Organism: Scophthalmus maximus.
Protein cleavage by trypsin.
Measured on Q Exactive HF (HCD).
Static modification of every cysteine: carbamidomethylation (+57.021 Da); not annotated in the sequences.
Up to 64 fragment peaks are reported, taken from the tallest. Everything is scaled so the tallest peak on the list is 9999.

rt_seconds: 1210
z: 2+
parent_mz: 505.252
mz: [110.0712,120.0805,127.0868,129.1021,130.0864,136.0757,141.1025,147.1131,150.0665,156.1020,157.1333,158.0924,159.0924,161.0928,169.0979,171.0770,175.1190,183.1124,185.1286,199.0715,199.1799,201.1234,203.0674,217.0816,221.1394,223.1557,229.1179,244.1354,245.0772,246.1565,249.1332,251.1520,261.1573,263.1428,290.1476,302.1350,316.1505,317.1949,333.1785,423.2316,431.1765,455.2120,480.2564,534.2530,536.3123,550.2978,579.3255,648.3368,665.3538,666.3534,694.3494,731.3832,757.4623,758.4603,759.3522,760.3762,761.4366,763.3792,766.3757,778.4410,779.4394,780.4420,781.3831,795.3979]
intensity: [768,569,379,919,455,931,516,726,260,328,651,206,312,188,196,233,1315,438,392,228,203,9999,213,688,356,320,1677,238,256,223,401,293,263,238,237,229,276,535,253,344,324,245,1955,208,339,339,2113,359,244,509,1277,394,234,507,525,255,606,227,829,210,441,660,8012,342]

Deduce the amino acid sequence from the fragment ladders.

The precursor has m/z 505.252 and charge 2+, which gives a neutral mass of 1008.489 Da.

From the C-terminus, the y series, with water plus one proton (19.018) as its origin:
y1 175.1190: +156.1012 = R
y2 246.1565: +71.0375 = A
y3 317.1949: +71.0384 = A
y4 480.2564: +163.0615 = Y
y5 579.3255: +99.0691 = V
y6 694.3494: +115.0239 = D
y7 781.3831: +87.0337 = S
Remainder from the last y ion to MH+: 228.11 = possibly D + L/I, or E + V (order not shown)

b series, read from the N-terminus, beginning at a proton (1.007):
b2 229.1179: +228.1106 = possibly D + L/I, or E + V, or M + P (order not shown)
b3 316.1505: +87.0326 = S
b4 431.1765: +115.0260 = D

Together the steps give [228.1106]SDVYAAR, with each open stretch written as its mass.

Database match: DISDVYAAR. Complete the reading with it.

- DI: calculated 228.111, observed 228.1106
The whole peptide comes to 1008.488 Da, against 1008.489 measured.

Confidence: 0.99
Annotation:
Y immonium: 136.0757
y1-NH3: 158.0924
y1: 175.1190
a2: 201.1234
SD internal: 203.0674
b2: 229.1179
y2: 246.1565
SDV internal: 302.1350
b3: 316.1505
y3: 317.1949
b4: 431.1765
y4: 480.2564
y5: 579.3255
y6: 694.3494
y7-H2O: 763.3792
y7: 781.3831